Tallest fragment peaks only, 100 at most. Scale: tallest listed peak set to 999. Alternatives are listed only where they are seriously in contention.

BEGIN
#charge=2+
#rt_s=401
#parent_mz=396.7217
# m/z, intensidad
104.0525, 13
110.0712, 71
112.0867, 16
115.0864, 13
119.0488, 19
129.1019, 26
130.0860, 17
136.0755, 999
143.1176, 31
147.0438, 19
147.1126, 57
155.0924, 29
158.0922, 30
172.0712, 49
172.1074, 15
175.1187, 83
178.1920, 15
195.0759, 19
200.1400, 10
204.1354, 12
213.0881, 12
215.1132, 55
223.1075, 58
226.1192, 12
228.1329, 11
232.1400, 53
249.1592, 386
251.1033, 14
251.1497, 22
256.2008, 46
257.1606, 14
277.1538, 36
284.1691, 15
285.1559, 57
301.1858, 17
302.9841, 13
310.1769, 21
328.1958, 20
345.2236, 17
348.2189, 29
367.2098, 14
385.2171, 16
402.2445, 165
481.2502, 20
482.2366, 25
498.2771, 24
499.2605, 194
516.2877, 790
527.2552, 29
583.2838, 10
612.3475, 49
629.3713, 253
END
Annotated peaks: 175.1187 y1+; 232.1400 y2+; 345.2236 y3+; 402.2445 y4+; 516.2877 y5+; 629.3713 y6+; 277.1538 b2+; 158.0922 y1-NH3+; 215.1132 y2-NH3+; 328.1958 y3-NH3+; 385.2171 y4-NH3+; 499.2605 y5-NH3+; 612.3475 y6-NH3+; 249.1592 a2+; 172.0712 int. NG; 200.1400 int. LN-CO; 228.1329 int. LN; 285.1559 int. LNG; 112.0867 R-NH3 immonium; 136.0755 Y immonium
Peptide call: YLNGLGR, probability 0.99
Modified residues: none
Precursor mass error: -0.2 ppm
Bonds covered: 6 of 6
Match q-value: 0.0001
Order not shown by the fragments: none

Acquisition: The peptides come from proteins digested with trypsin. MS instrument: Orbitrap Fusion Lumos.